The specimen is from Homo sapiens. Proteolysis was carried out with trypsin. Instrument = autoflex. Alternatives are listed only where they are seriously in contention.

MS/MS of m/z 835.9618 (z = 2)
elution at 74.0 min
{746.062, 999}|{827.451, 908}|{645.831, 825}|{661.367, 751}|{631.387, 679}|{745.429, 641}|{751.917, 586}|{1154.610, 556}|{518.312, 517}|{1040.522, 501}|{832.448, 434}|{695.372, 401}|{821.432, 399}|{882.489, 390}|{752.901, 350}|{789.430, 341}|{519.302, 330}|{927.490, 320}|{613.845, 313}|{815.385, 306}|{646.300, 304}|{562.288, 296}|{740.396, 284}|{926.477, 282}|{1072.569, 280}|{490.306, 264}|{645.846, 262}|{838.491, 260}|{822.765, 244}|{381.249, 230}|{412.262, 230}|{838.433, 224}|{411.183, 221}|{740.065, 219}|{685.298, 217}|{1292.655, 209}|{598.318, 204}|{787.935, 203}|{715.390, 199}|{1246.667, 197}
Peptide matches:
1. PAIVHINHQPFLER, 99%
PTMs: none
Theoretical neutral mass: 1669.9053 Da
Error: +2.3 ppm
Bonds covered: 8 of 13
Protein: Probable ATP-dependent RNA helicase DDX5 (DDX5, P17844)
Residues: 151-164
Organism: Homo sapiens
Neutral mass: 1669.909 Da
Termini: one end was not made by the enzyme
Ion assignments:
827.451	precursor-NH3++
645.831	y10++
661.367	y5
631.387	b6
745.429	b7
751.917	y12++
518.312	b5
1040.522	y8
695.372	y11++
882.489	b8
789.430	y6
740.396	b13-NH3++
926.477	y7
381.249	b4